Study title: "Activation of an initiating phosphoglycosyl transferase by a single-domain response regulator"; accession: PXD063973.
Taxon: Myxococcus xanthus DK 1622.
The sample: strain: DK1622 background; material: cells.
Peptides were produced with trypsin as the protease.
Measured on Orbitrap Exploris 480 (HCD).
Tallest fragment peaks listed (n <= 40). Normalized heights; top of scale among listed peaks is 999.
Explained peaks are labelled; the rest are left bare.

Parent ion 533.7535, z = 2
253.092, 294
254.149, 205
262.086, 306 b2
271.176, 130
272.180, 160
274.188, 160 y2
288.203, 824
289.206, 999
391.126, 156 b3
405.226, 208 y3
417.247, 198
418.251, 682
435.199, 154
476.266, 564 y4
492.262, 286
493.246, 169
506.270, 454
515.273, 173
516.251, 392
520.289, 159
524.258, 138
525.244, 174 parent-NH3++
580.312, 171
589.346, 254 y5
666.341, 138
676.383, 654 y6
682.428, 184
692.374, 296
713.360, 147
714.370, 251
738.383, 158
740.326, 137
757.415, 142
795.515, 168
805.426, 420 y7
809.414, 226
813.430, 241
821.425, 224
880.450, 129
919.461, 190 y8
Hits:
1) M[+15.9949]NESIAMVR (prob. 0.99)
Modified residues: oxidation on M1; Elemental formula: C42H75N13O15S2; Bonds covered: 7 of 8; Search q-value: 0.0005; Protein: PspA/IM30 family protein (MXAN_5703, Q1D0I2); Protein's organism: Myxococcus xanthus